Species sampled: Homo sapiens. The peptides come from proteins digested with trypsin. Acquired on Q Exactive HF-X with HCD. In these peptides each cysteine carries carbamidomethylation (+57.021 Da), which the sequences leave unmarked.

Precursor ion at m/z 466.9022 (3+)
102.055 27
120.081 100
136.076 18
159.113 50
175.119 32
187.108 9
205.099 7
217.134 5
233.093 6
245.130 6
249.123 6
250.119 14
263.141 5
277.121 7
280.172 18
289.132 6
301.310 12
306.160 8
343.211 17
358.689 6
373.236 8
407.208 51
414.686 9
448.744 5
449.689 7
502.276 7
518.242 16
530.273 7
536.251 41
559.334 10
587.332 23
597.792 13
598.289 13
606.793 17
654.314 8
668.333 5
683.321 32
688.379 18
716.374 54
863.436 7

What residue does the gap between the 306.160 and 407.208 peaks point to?
The residue matching the gap of 101.048 is threonine (T), residue mass 101.048.

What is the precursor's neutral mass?
Neutral mass: 1397.685 Da; formula: (m/z − 1.00728) × 3.

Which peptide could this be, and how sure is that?
1. SVRPFEFETMR [very strong]

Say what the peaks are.
y(1) +R: 175.12
y(2) +M: 306.16
y(3) +T: 407.21
y(4) +E: 536.25
y(5) +F: 683.32
y(9)^2+: 606.79
b(2) +SV: 187.11
b(3) +R: 343.21
b(5) +PF: 587.33
b(6) +E: 716.37
b(6)^2+: 358.69
b(7) +F: 863.44
y(2)-17: 289.13
y(4)-18: 518.24
y(9)-18^2+: 597.79
a(2): 159.11
a(5): 559.33
a(6): 688.38
PF-28 internal: 217.13
PF internal: 245.13
FE-28 internal: 249.12
FE internal: 277.12
RPFE internal: 530.27
E immonium: 102.06
F immonium: 120.08
y(9)-18^2+ iso1: 598.29

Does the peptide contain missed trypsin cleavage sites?
There are none.

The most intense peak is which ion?
The ion F immonium accounts for m/z 120.081: the immonium ion of phenylalanine.

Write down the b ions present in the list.
b2, b3, b5, b6 and b7.

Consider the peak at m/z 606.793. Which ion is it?
mz=606.793; ion=y(9)^2+; description=the last 9 residues (RPFEFETMR), charge 2+